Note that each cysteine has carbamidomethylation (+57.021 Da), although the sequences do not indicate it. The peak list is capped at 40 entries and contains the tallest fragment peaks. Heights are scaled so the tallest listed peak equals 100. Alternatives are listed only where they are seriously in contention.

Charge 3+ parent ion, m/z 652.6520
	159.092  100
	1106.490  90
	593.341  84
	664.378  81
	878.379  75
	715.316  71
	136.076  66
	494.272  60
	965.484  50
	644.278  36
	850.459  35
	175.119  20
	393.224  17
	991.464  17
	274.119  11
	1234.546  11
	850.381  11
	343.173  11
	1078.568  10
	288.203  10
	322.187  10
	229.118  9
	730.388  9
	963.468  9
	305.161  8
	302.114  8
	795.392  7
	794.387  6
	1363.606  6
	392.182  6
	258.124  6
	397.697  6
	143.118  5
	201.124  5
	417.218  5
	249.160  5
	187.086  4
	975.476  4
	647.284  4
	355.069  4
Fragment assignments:
m/z 175.119: y1
m/z 322.187: y2
m/z 393.224: y3
m/z 494.272: y4
m/z 593.341: y5
m/z 664.378: y6
m/z 850.459: y7
m/z 965.484: y8
m/z 1078.568: y9
m/z 343.173: b3
m/z 644.278: b5
m/z 715.316: b6
m/z 878.379: b7
m/z 991.464: b8
m/z 1106.490: b9
m/z 1363.606: b11
m/z 305.161: y2-NH3
m/z 417.218: y7-NH3(2+)
m/z 850.381: a7
m/z 963.468: a8
m/z 201.124: internal VT
m/z 229.118: internal LD
m/z 258.124: internal WA
m/z 274.119: internal DW-CO
m/z 302.114: internal DW
m/z 392.182: internal YLD
m/z 136.076: imm. Y
m/z 159.092: imm. W
Rank 1: RADWDAYLDWAVTAFR
Est. probability: 99%
Chemical formula: C91H126N24O25; Share of listed intensity explained: 92%; From protein: 5-methyltetrahydropteroyltriglutamate--homocysteine methyltransferase (metE, Q0K0V6); Protein's organism: Cupriavidus necator; Observed mass: 1954.934 Da

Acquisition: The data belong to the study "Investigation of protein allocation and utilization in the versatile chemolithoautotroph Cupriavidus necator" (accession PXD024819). Organism(s): Cupriavidus necator H16. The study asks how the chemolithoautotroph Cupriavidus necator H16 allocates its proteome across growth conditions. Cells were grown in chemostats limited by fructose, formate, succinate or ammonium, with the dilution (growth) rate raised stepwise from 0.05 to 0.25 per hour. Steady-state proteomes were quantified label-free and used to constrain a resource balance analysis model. Proteolysis: trypsin. Instrument used: Q Exactive HF. Fragmentation used: HCD.